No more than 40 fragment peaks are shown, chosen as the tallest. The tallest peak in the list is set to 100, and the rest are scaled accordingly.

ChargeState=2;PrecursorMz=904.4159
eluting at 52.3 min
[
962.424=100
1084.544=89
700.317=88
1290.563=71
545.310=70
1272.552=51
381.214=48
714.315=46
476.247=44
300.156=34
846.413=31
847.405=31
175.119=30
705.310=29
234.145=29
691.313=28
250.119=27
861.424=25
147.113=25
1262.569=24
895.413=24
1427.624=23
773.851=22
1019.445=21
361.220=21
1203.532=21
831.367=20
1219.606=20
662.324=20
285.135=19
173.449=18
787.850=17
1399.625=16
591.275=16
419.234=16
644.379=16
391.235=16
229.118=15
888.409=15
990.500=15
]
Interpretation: FGEEIRDDGPSSHFSK (confidence 99%)
Calculated mass: 1806.8173 Da | Precursor mass error: -0.0 ppm | Explained intensity: 50% | Bond coverage: 8 of 15 | Protein match: Phospho-N-acetylmuramoyl-pentapeptide-transferase (mraY, Q8RDQ0) | Organism: Fusobacterium nucleatum | Residues the ladder does not order: F1-D7, P10-S11
Peak assignments: y1 = 147.113; y2 = 234.145; HF internal = 285.135; y3 = 381.214; b13-H2O²⁺ = 705.310; b13²⁺ = 714.315; b14²⁺ = 787.850; b15²⁺ = 831.367; y8 = 846.413; b7 = 847.405; precursor-H2O²⁺ = 895.413; b8 = 962.424; b9 = 1019.445; b11 = 1203.532; a12 = 1262.569; b12-H2O = 1272.552; b12 = 1290.563; a13 = 1399.625; b13 = 1427.624

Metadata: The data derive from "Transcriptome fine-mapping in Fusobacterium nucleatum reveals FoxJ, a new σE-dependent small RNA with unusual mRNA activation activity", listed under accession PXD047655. Species of origin: Fusobacterium nucleatum subsp. nucleatum ATCC 23726. Recorded for this sample: strain: ATCC 23726; material: cells; genome: NZ_CP028109.1. The proteins were cleaved with trypsin. Peptides were fragmented with HCD and the spectra were recorded on Orbitrap Fusion.